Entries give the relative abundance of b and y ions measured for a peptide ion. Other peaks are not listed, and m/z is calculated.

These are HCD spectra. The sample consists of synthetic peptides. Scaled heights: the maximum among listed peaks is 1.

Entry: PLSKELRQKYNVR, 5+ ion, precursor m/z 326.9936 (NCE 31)
-----
> 137.597; 0.010 = y(2)++
> 175.119; 1.000 = y(1)
> 211.144; 0.330 = b(2)
> 213.639; 0.030 = b(4)++
> 274.187; 0.830 = y(2)
> 276.150; 0.030 = y(4)++
> 278.160; 0.020 = b(5)++
> 298.176; 0.180 = b(3)
> 318.191; 0.040 = b(8)+++
> 321.854; 0.020 = y(7)+++
> 340.198; 0.030 = y(5)++
> 359.549; 0.210 = y(8)+++
> 360.889; 0.030 = b(9)+++
> 388.230; 0.710 = y(3)
> 402.563; 0.100 = y(9)+++
> 412.753; 0.020 = b(7)++
> 426.271; 0.010 = b(4)
> 445.261; 0.130 = y(10)+++
> 453.258; 0.020 = b(11)+++
> 474.272; 0.300 = y(11)+++
> 476.782; 0.020 = b(8)++
> 482.278; 0.150 = y(7)++
> 486.281; 0.020 = b(12)+++
> 538.820; 0.470 = y(8)++
> 540.830; 0.070 = b(9)++
> 551.294; 0.450 = y(4)
> 555.314; 0.020 = b(5)
> 603.341; 0.990 = y(9)++
> 622.362; 0.020 = b(10)++
> 667.389; 0.070 = y(10)++
> 668.398; 0.020 = b(6)
> 679.389; 0.080 = y(5)
> 807.447; 0.050 = y(6)
-----

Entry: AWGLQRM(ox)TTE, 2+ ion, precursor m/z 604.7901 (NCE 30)
-----
> 148.060; 0.110 = y(1)
> 249.108; 0.190 = y(2)
> 258.124; 0.590 = b(2)
> 315.145; 0.320 = b(3)
> 350.156; 0.020 = y(3)
> 428.229; 0.030 = b(4)
> 447.721; 0.020 = y(7)++
> 476.232; 0.020 = y(8)++
> 480.740; 0.030 = b(8)++
> 531.263; 0.020 = b(9)++
> 569.271; 0.140 = y(9)++
> 653.292; 0.130 = y(5)
> 712.389; 0.040 = b(6)
> 781.351; 0.270 = y(6)
> 859.424; 0.050 = b(7)
> 894.435; 0.090 = y(7)
> 951.456; 1.000 = y(8)
> 960.472; 0.080 = b(8)
> 1061.520; 0.030 = b(9)
-----

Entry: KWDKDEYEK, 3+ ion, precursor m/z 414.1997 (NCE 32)
-----
> 147.113; 1.000 = y(1)
> 276.155; 0.425 = y(2)
> 337.169; 0.050 = b(5)++
> 406.195; 0.150 = y(6)++
> 430.208; 0.275 = b(3)
> 439.219; 0.575 = y(3)
> 463.709; 0.200 = y(7)++
> 547.743; 0.125 = b(8)++
> 556.748; 0.725 = y(8)++
> 558.303; 0.075 = b(4)
> 568.261; 0.325 = y(4)
> 683.288; 0.650 = y(5)
> 811.383; 0.275 = y(6)
> 926.410; 0.500 = y(7)
-----

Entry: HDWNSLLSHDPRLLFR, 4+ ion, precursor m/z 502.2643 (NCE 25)
-----
> 253.093; 0.040 = b(2)
> 401.258; 1.000 = y(6)++
> 527.301; 0.010 = y(8)++
> 553.215; 0.010 = b(4)
> 570.817; 0.080 = y(9)++
> 603.270; 0.630 = b(10)++
> 627.359; 0.110 = y(10)++
> 640.247; 0.040 = b(5)
> 683.901; 0.010 = y(11)++
> 753.331; 0.020 = b(6)
> 866.416; 0.020 = b(7)
> 953.448; 0.020 = b(8)
-----

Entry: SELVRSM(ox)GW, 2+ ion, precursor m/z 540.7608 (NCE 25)
-----
> 205.097; 0.650 = y(1)
> 217.082; 0.860 = b(2)
> 262.119; 0.200 = y(2)
> 330.166; 0.330 = b(3)
> 409.154; 0.020 = y(3)
> 410.205; 0.020 = b(7)++
> 429.234; 0.080 = b(4)
> 432.723; 0.300 = y(7)++
> 438.716; 0.040 = b(8)++
> 496.186; 0.050 = y(4)
> 585.336; 0.130 = b(5)
> 652.287; 0.440 = y(5)
> 672.367; 0.060 = b(6)
> 751.356; 0.620 = y(6)
> 819.403; 0.290 = b(7)
> 864.440; 1.000 = y(7)
> 876.424; 0.300 = b(8)
-----

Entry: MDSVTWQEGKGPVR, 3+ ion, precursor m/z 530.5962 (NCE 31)
-----
> 175.119; 0.110 = y(1)
> 186.124; 0.010 = y(3)++
> 247.075; 0.340 = b(2)
> 307.193; 0.030 = y(6)++
> 334.107; 0.110 = b(3)
> 371.240; 0.060 = y(3)
> 428.262; 0.290 = y(4)
> 435.743; 0.110 = y(8)++
> 528.783; 0.440 = y(9)++
> 556.357; 0.060 = y(5)
> 579.307; 1.000 = y(10)++
> 613.378; 0.290 = y(6)
> 628.841; 0.230 = y(11)++
> 672.357; 0.860 = y(12)++
> 729.870; 0.980 = y(13)++
> 742.421; 0.360 = y(7)
> 870.479; 0.360 = y(8)
> 1056.558; 0.160 = y(9)
> 1157.606; 0.140 = y(10)
-----

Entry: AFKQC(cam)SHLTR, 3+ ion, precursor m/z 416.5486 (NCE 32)
-----
> 175.119; 0.432 = y(1)
> 219.113; 0.099 = b(2)
> 263.658; 0.198 = y(4)++
> 276.167; 0.481 = y(2)
> 307.174; 0.086 = y(5)++
> 387.190; 0.259 = y(6)++
> 389.251; 0.642 = y(3)
> 451.219; 0.198 = y(7)++
> 475.266; 0.037 = b(4)
> 515.267; 1.000 = y(8)++
> 526.310; 0.321 = y(4)
> 588.801; 0.123 = y(9)++
> 613.342; 0.407 = y(5)
> 773.372; 0.827 = y(6)
> 901.431; 0.704 = y(7)
-----

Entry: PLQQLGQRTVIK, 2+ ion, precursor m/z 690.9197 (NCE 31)
-----
> 147.113; 0.660 = y(1)
> 211.144; 0.390 = b(2)
> 260.197; 0.460 = y(2)
> 339.203; 0.580 = b(3)
> 359.265; 0.050 = y(3)
> 461.267; 0.050 = b(8)++
> 467.261; 0.360 = b(4)
> 511.791; 0.530 = b(9)++
> 561.325; 0.590 = b(10)++
> 580.345; 0.190 = b(5)
> 585.851; 0.510 = y(10)++
> 616.414; 0.080 = y(5)
> 617.867; 0.250 = b(11)++
> 642.393; 0.330 = y(11)++
> 744.473; 0.070 = y(6)
> 801.494; 1.000 = y(7)
> 914.578; 0.620 = y(8)
> 1022.574; 0.070 = b(9)
> 1042.637; 0.670 = y(9)
> 1121.643; 0.480 = b(10)
> 1170.695; 0.380 = y(10)
> 1234.727; 0.260 = b(11)
> 1283.779; 0.140 = y(11)
-----

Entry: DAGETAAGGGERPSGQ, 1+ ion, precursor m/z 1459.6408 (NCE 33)
-----
> 187.071; 0.030 = b(2)
> 388.183; 0.270 = y(4)
> 544.284; 0.380 = y(5)
> 545.220; 0.060 = b(6)
> 616.257; 0.090 = b(7)
> 844.391; 0.070 = y(9)
> 915.428; 0.080 = y(10)
> 986.465; 0.100 = y(11)
> 1072.465; 0.350 = b(12)
> 1087.513; 0.330 = y(12)
> 1216.555; 0.060 = y(13)
> 1273.577; 0.070 = y(14)
> 1313.572; 0.130 = b(15)
> 1344.614; 1.000 = y(15)
-----

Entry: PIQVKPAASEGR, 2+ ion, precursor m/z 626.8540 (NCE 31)
-----
> 175.119; 0.091 = y(1)
> 211.144; 0.091 = b(2)
> 232.140; 0.121 = y(2)
> 339.203; 0.576 = b(3)
> 408.222; 0.030 = y(8)++
> 438.271; 0.182 = b(4)
> 521.786; 0.151 = y(10)++
> 566.366; 0.061 = b(5)
> 578.328; 0.121 = y(11)++
> 687.342; 1.000 = y(7)
> 815.437; 0.303 = y(8)
> 914.505; 0.242 = y(9)
> 1042.564; 0.151 = y(10)
-----

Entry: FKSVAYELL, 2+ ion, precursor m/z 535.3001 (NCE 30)
-----
> 132.102; 0.990 = y(1)
> 245.186; 0.770 = y(2)
> 276.171; 0.160 = b(2)
> 348.689; 0.030 = b(6)++
> 363.203; 0.060 = b(3)
> 374.229; 0.040 = y(3)
> 413.211; 0.160 = b(7)++
> 462.271; 0.070 = b(4)
> 469.753; 0.020 = b(8)++
> 533.308; 0.190 = b(5)
> 537.292; 0.020 = y(4)
> 608.329; 0.010 = y(5)
> 696.372; 0.270 = b(6)
> 825.414; 1.000 = b(7)
> 922.524; 0.020 = y(8)
> 938.498; 0.290 = b(8)
-----

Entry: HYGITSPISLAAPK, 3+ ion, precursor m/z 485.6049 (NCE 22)
-----
> 147.113; 0.020 = y(1)
> 244.166; 0.090 = y(2)
> 293.682; 0.040 = y(6)++
> 301.130; 0.030 = b(2)
> 315.203; 0.050 = y(3)
> 330.161; 0.010 = b(6)++
> 378.687; 0.150 = b(7)++
> 386.240; 0.130 = y(4)
> 398.750; 1.000 = y(8)++
> 435.229; 0.040 = b(8)++
> 442.266; 0.100 = y(9)++
> 471.235; 0.080 = b(4)
> 478.745; 0.050 = b(9)++
> 499.324; 0.100 = y(5)
> 570.806; 0.020 = b(11)++
> 572.283; 0.090 = b(5)
> 586.356; 0.720 = y(6)
> 659.315; 0.460 = b(6)
> 699.440; 0.140 = y(7)
> 796.493; 0.230 = y(8)
> 869.452; 0.040 = b(8)
> 883.525; 0.030 = y(9)
> 956.484; 0.010 = b(9)
-----

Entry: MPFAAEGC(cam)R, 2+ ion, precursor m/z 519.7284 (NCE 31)
-----
> 175.119; 0.040 = y(1)
> 229.101; 0.110 = b(2)
> 376.169; 0.230 = b(3)
> 392.171; 0.200 = y(3)
> 405.682; 0.040 = y(7)++
> 447.206; 0.060 = b(4)
> 454.208; 1.000 = y(8)++
> 518.243; 0.020 = b(5)
> 521.214; 0.210 = y(4)
> 592.251; 0.550 = y(5)
> 663.288; 0.850 = y(6)
> 810.356; 0.840 = y(7)
> 907.409; 0.480 = y(8)
-----